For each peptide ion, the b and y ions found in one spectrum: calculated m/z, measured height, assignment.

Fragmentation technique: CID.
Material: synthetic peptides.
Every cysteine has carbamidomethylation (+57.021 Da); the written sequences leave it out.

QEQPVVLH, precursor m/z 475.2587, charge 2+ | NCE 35
(156.077, 8) y1;(258.108, 8) b2;(269.161, 32) y2;(282.679, 4) y5(2+);(368.229, 28) y3;
(386.167, 8) b3;(564.350, 100) y5;(692.409, 8) y6

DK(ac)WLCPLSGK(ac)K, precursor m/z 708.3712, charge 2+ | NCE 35
(286.140, 25) b2;(317.218, 2) y2;(374.240, 9) y3;(461.272, 18) y4;(472.219, 62) b3;
(472.765, 5) y8(2+);(565.805, 10) y9(2+);(574.356, 2) y5;(585.303, 41) b4;(650.858, 6) y10(2+);
(671.409, 73) y6;(745.334, 34) b5;(831.439, 100) y7;(842.387, 1) b6;(944.523, 60) y8;
(955.471, 13) b7;(1042.503, 9) b8;(1099.524, 1) b9;(1130.603, 66) y9;(1269.630, 25) b10

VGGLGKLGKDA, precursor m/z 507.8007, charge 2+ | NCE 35
(157.097, 10) b2;(205.082, 9) y2;(214.119, 19) b3;(256.663, 2) b6(2+);(313.205, 1) b7(2+);
(316.192, 3) y6(2+);(327.203, 13) b4;(333.177, 8) y3;(341.716, 2) b8(2+);(344.703, 2) y7(2+);
(384.224, 7) b5;(390.198, 18) y4;(401.245, 3) y8(2+);(405.763, 6) b9(2+);(429.756, 100) y9(2+);
(458.267, 91) y10(2+);(463.277, 88) b10(2+);(503.282, 2) y5;(512.319, 1) b6;(625.403, 16) b7;
(631.377, 11) y6;(682.425, 9) b8;(688.399, 75) y7;(801.483, 4) y8;(810.520, 20) b9;
(858.504, 12) y9;(915.526, 15) y10;(925.547, 3) b10

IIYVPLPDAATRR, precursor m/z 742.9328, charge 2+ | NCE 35
(227.175, 11) b2;(331.220, 5) y2;(345.188, 18) y6(2+);(390.239, 45) b3;(393.714, 9) y7(2+);
(432.268, 2) y3;(450.257, 3) y8(2+);(489.307, 11) b4;(498.783, 69) y9(2+);(503.305, 3) y4;
(548.317, 21) y10(2+);(574.342, 100) y5;(586.360, 8) b5;(629.849, 42) y11(2+);(655.877, 4) b12(2+);
(686.391, 15) y12(2+);(689.369, 6) y6;(699.444, 18) b6;(786.422, 17) y7;(796.497, 2) b7;
(899.506, 3) y8;(911.524, 12) b8;(982.561, 6) b9;(996.559, 77) y9;(1053.598, 2) b10;
(1095.627, 5) y10;(1154.646, 1) b11;(1258.690, 5) y11;(1310.747, 15) b12

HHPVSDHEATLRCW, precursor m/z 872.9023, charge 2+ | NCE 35
(275.125, 19) b2;(471.246, 2) b4;(521.229, 3) y3;(634.313, 5) y4;(637.783, 4) y10(2+);
(673.305, 13) b6;(690.842, 5) b12(2+);(735.361, 17) y5;(735.843, 11) y12(2+);(770.857, 18) b13(2+);
(804.373, 43) y13(2+);(806.398, 4) y6;(810.364, 2) b7;(935.440, 2) y7;(939.407, 5) b8;
(1010.444, 2) b9;(1072.499, 30) y8;(1187.526, 2) y9;(1224.576, 1) b11;(1274.558, 3) y10;
(1373.627, 4) y11;(1470.679, 100) y12

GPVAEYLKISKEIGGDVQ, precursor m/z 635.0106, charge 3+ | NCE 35
(246.145, 1) y2;(454.230, 1) b5;(475.215, 2) y5;(587.327, 3) y11(2+);(588.299, 1) y6;
(617.293, 2) b6;(658.366, 1) b12(2+);(714.909, 9) b13(2+);(717.341, 1) y7;(725.401, 2) y13(2+);
(730.377, 2) b7;(743.419, 4) b14(2+);(771.930, 2) b15(2+);(789.922, 6) y14(2+);(825.441, 15) y15(2+);
(829.443, 21) b16(2+);(858.472, 2) b8;(874.975, 7) y16(2+);(878.978, 100) b17(2+);(971.556, 2) b9;
(1058.588, 3) b10

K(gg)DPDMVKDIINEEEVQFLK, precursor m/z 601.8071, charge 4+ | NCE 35
(228.116, 2) b3(2+);(260.197, 5) y2;(268.166, 1) y4(2+);(310.157, 1) b7(3+);(317.700, 4) y5(2+);
(358.172, 3) b2;(382.221, 3) y6(2+);(400.684, 4) b6(2+);(407.265, 16) y3;(423.888, 2) b10(3+);
(446.742, 8) y7(2+);(455.225, 2) b3;(461.903, 4) b11(3+);(464.731, 3) b7(2+);(504.917, 27) b12(3+);
(511.264, 6) y8(2+);(522.245, 2) b8(2+);(535.324, 27) y4;(547.931, 27) b13(3+);(568.285, 12) y9(2+);
(570.252, 5) b4;(578.787, 26) b9(2+);(590.945, 8) b14(3+);(623.968, 14) b15(3+);(624.827, 3) y10(2+);
(634.392, 25) y5;(635.329, 100) b10(2+);(666.654, 11) b16(3+);(681.369, 2) y11(2+);(683.019, 5) y17(3+);
(692.350, 44) b11(2+);(701.292, 5) b5;(715.677, 52) b17(3+);(721.361, 2) y18(3+);(738.883, 2) y12(2+);
(753.372, 37) b18(3+);(756.872, 31) b12(2+);(763.435, 41) y6;(800.361, 5) b6;(802.930, 6) y13(2+);
(821.393, 20) b13(2+);(885.914, 25) b14(2+);(892.477, 11) y7;(935.449, 4) b15(2+);(999.478, 8) b16(2+);
(1021.520, 2) y8;(1073.012, 5) b17(2+)

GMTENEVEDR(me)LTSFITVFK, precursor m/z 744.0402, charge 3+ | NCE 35
(290.117, 3) b3;(294.181, 2) y2;(393.250, 2) y3;(419.159, 2) b4;(494.297, 6) y4;
(528.310, 2) y9(2+);(533.202, 2) b5;(588.253, 8) b10(2+);(607.381, 6) y5;(613.369, 10) y10(2+);
(644.796, 13) b11(2+);(662.245, 5) b6;(670.882, 11) y11(2+);(695.319, 18) b12(2+);(735.404, 33) y12(2+);
(754.450, 7) y6;(761.313, 2) b7;(784.938, 40) y13(2+);(812.370, 3) b14(2+);(841.482, 29) y7;
(849.459, 23) y14(2+);(868.912, 3) b15(2+);(890.356, 3) b8;(906.481, 75) y15(2+);(919.435, 3) b16(2+);
(942.529, 27) y8;(968.970, 3) b17(2+);(971.002, 39) y16(2+);(1005.383, 2) b9;(1021.526, 100) y17(2+);
(1042.504, 2) b18(2+);(1055.614, 9) y9;(1175.500, 1) b10

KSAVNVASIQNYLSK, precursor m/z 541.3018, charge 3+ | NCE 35
(216.134, 2) b2;(234.145, 17) y2;(300.179, 2) b6(2+);(312.671, 1) y5(2+);(335.698, 8) b7(2+);
(347.229, 8) y3;(376.701, 12) y6(2+);(379.214, 13) b8(2+);(433.243, 13) y7(2+);(435.756, 17) b9(2+);
(476.759, 16) y8(2+);(499.785, 25) b10(2+);(500.283, 26) b5;(510.292, 17) y4;(512.277, 15) y9(2+);
(556.807, 10) b11(2+);(561.811, 3) y10(2+);(599.351, 17) b6;(618.833, 2) y11(2+);(624.335, 46) y5;
(638.338, 15) b12(2+);(668.367, 2) y12(2+);(670.388, 21) b7;(694.880, 24) b13(2+);(703.886, 3) y13(2+);
(738.396, 20) b14(2+);(747.402, 3) y14(2+);(752.394, 100) y6;(757.420, 26) b8;(865.478, 6) y7;
(870.504, 7) b9;(952.510, 6) y8;(1023.547, 1) y9